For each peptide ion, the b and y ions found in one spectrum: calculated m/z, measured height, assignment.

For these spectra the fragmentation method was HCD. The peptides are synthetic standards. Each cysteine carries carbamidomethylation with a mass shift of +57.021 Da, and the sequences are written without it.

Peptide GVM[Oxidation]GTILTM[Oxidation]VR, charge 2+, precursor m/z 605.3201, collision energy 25
157.097	20	b2
175.119	7	y1
274.187	7	y2
304.133	43	b3
361.154	9	b4
421.223	14	y3
462.202	19	b5
522.270	53	y4
527.275	89	y9²⁺
575.286	11	b6
576.809	5	y10²⁺
635.354	96	y5
688.370	7	b7
748.439	70	y6
849.486	24	y7
906.508	100	y8
936.453	1	b9
1035.521	4	b10
1053.543	17	y9

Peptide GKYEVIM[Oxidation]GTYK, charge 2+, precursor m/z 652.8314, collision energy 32
147.113	13	y1
186.124	100	b2
310.176	16	y2
349.187	36	b3
411.224	6	y3
468.245	25	y4
478.230	16	b4
560.273	3	y9²⁺
577.298	11	b5
615.281	27	y5
624.321	8	y10²⁺
690.382	6	b6
728.365	38	y6
827.433	34	y7
837.417	2	b7
894.439	1	b8
956.476	40	y8
995.487	2	b9
1119.539	55	y9
1158.550	2	b10

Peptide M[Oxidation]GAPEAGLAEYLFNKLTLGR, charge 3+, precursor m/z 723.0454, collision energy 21
205.064	25	b2
232.140	1	y2
276.101	38	b3
345.224	1	y3
373.154	1	b4
446.272	1	y4
474.785	1	y8²⁺
502.197	1	b5
531.327	1	y9²⁺
559.356	1	y5
573.234	1	b6
612.859	1	y10²⁺
630.255	1	b7
677.380	1	y11²⁺
712.898	1	y12²⁺
743.339	1	b8
769.440	1	y13²⁺
797.951	3	y14²⁺
801.494	1	y7
833.470	3	y15²⁺
897.991	1	y16²⁺
946.517	100	y17²⁺
982.036	3	y18²⁺
1010.547	2	y19²⁺

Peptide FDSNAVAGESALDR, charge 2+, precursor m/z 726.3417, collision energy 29
175.119	9	y1
263.103	14	b2
290.146	3	y2
350.135	5	b3
403.230	3	y3
459.238	1	y9²⁺
464.178	4	b4
474.267	3	y4
535.215	19	b5
561.299	12	y5
595.294	1	y12²⁺
634.283	5	b6
690.342	6	y6
705.320	2	b7
747.363	49	y7
762.342	1	b8
818.400	100	y8
891.384	1	b9
917.469	44	y9
978.416	1	b10
988.506	14	y10
1102.549	5	y11
1189.581	6	y12
1304.608	2	y13

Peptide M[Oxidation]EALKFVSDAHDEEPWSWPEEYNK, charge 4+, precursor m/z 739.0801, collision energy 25
147.113	3	y1
261.156	2	y2
277.085	3	b2
348.122	2	b3
390.182	58	y6²⁺
424.219	3	y3
461.206	3	b4
483.222	14	y7²⁺
526.738	2	y8²⁺
540.240	1	b14³⁺
553.262	5	y4
572.591	4	b15³⁺
623.300	2	b11²⁺
634.617	6	b16³⁺
663.628	2	b17³⁺
682.304	8	y5
745.335	4	b13²⁺
779.357	100	y6
809.856	28	b14²⁺
858.383	14	b15²⁺
936.403	3	b23³⁺
951.422	16	b16²⁺
965.436	11	y7
994.938	27	b17²⁺
1037.497	2	b9
1052.468	11	y8
1087.978	5	b18²⁺
1618.705	3	b14

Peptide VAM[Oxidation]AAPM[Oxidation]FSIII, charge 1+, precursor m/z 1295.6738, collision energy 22
318.148	1	b3
389.185	1	b4
460.222	9	b5
557.275	2	b6
704.311	7	b7
836.459	100	y7
851.379	20	b8
907.496	7	y8
938.411	13	b9
978.533	3	y9
1051.495	44	b10
1125.568	4	y10
1164.579	47	b11
1196.605	1	y11

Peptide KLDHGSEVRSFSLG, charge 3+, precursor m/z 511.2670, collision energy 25
189.123	9	y2
242.186	1	b2
247.640	1	b4²⁺
276.150	2	b5²⁺
276.155	2	y3
319.666	1	b6²⁺
357.213	1	b3
384.188	2	b7²⁺
433.722	1	b8²⁺
494.272	1	b4
511.773	4	b9²⁺
555.289	1	b10²⁺
628.823	8	b11²⁺
645.807	1	y12²⁺
666.357	1	y6
672.339	100	b12²⁺
702.349	2	y13²⁺
728.881	22	b13²⁺
765.425	1	y7
767.368	1	b7
894.468	1	y8
1038.521	1	y10

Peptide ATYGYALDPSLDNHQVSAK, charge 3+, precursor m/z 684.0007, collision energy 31
147.113	18	y1
173.092	30	b2
218.150	7	y2
305.182	13	y3
393.177	8	b4
506.265	7	y9²⁺
549.781	6	y10²⁺
598.307	100	y11²⁺
655.820	33	y12²⁺
669.368	8	y6
712.362	27	y13²⁺
747.881	32	y14²⁺
783.411	13	y7
829.413	13	y15²⁺
857.923	19	y16²⁺
898.438	10	y8
939.455	13	y17²⁺
1195.607	44	y11
1310.634	8	y12

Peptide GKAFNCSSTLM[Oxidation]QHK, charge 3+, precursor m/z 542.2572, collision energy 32
147.113	48	y1
186.124	86	b2
257.161	24	b3
259.640	6	b5²⁺
280.136	6	y4²⁺
284.172	31	y2
336.679	15	y5²⁺
339.655	9	b6²⁺
387.202	20	y6²⁺
404.229	15	b4
412.230	17	y3
430.718	13	y7²⁺
474.234	10	y8²⁺
477.211	9	b9²⁺
518.272	19	b5
533.753	7	b10²⁺
554.250	22	y9²⁺
559.266	72	y4
611.271	53	y10²⁺
672.350	46	y5
678.303	16	b6
684.805	44	y11²⁺
720.324	100	y12²⁺
765.335	19	b7
773.397	39	y6
860.429	44	y7
947.461	29	y8
953.415	12	b9
1107.492	13	y9

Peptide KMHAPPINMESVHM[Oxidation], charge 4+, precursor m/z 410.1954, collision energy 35
166.053	100	y1
283.149	49	b5²⁺
297.162	13	b8³⁺
303.112	96	y2
331.676	96	b6²⁺
388.218	44	b7²⁺
397.202	15	b3
402.181	10	y3
445.239	37	b8²⁺
468.239	30	b4
489.213	58	y4
565.292	23	b5
618.255	30	y5
775.428	11	b7

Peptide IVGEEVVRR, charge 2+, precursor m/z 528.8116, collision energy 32
175.119	100	y1
213.160	2	b2
658.399	36	y5
787.442	33	y6
882.504	41	b8

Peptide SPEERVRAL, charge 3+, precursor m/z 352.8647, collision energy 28
132.102	1	y1
185.092	2	b2
203.139	1	y2
307.708	4	y5²⁺
314.135	1	b3
359.240	2	y3
372.230	28	y6²⁺
436.751	79	y7²⁺
458.309	3	y4
485.277	100	y8²⁺
614.410	1	y5
872.495	1	y7